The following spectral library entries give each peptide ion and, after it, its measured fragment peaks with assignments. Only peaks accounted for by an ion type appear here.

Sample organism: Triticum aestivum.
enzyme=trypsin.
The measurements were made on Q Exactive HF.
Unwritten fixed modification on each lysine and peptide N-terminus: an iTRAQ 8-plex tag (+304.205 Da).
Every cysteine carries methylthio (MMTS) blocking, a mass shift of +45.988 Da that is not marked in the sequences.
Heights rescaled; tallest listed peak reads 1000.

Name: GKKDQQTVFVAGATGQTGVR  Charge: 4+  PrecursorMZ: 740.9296
"101.071","71" <Q immonium>
"175.119","292" <y1>
"432.255","134" <y4>
"447.953","202" <b4 3+>
"490.638","94" <b5 3+>
"533.326","203" <b6 3+>
"567.011","362" <b7 3+>
"600.033","623" <b8 3+>
"617.336","404" <y6>
"649.055","771" <b9 3+>
"671.426","306" <b4 2+>
"682.080","149" <b10 3+>
"718.382","335" <y7>
"724.762","83" <b12 3+>
"789.418","136" <y8>
"846.439","885" <y9>
"850.002","114" <b7 2+>
"899.539","195" <b8 2+>
"917.476","1000" <y10>
"973.075","208" <b9 2+>
"1016.541","265" <y11>
"1163.609","363" <y12>
Est. probability: 99%

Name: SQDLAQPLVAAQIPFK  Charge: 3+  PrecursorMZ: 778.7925
"101.071","118" <Q immonium>
"183.149","257" <int. PL-CO>
"200.103","105" <int. AQ>
"211.144","180" <int. PL>
"271.140","31" <int. AAQ>
"305.209","58" <whole tag>
"310.212","143" <int. PLV>
"339.203","31" <int. QPL>
"348.221","104" <y3 2+>
"370.208","41" <int. VAAQ>
"381.249","72" <int. PLVA>
"392.241","29" <b1>
"451.315","258" <y1>
"520.299","52" <b2>
"598.380","100" <y2>
"635.327","201" <b3>
"694.433","46" <y10 2+>
"695.435","829" <y3>
"748.410","208" <b4>
"808.519","53" <y4>
"819.446","228" <b5>
"947.504","1000" <b6>
"1078.644","36" <y7>
"1157.640","99" <b8>
Est. probability: 99%

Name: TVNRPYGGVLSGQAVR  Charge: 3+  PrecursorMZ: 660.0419
"101.071","72" <Q immonium>
"112.087","127" <R-NH3 immonium>
"136.075","75" <Y immonium>
"158.092","150" <y1-NH3>
"175.118","1000" <y1>
"305.208","131" <whole tag>
"388.243","69" <b4 2+>
"505.323","97" <b2>
"617.334","117" <y6>
"624.850","84" <b9 2+>
"654.038","72" <precursor-H2O 3+>
"730.416","106" <y7>
"817.445","91" <b13 2+>
"852.966","82" <b14 2+>
"886.502","90" <y9>
"943.531","142" <y10>
"1106.592","77" <y11>
"1203.647","321" <y12>
Est. probability: 99%

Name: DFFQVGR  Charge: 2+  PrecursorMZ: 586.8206
"101.071","193" <Q immonium>
"112.087","139" <R-NH3 immonium>
"157.108","49" <y1-H2O>
"158.092","195" <y1-NH3>
"175.118","480" <y1>
"215.113","166" <y2-NH3>
"232.140","122" <y2>
"305.210","69" <whole tag>
"314.182","67" <y3-NH3>
"331.208","91" <y3>
"420.235","559" <b1>
"423.203","123" <int. FFQ>
"442.241","54" <y4-NH3>
"459.266","87" <y4>
"539.309","86" <a2>
"567.304","301" <b2>
"606.334","156" <y5>
"686.378","86" <a3>
"714.372","226" <b3>
"753.403","1000" <y6>
"842.429","267" <b4>
"941.503","50" <b5>
Est. probability: 99%

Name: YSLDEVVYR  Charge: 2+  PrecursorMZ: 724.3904
"136.075","988" <Y immonium>
"158.092","237" <y1-NH3>
"175.119","1000" <y1>
"305.210","342" <whole tag>
"321.155","323" <y2-NH3>
"440.278","186" <a1>
"468.273","409" <b1>
"536.319","396" <y4>
"665.359","877" <y5>
"780.390","189" <y6>
"783.416","335" <b4>
"893.466","179" <y7>
"912.458","455" <b5>
"980.503","755" <y8>
"1011.530","273" <b6>
Est. probability: 99%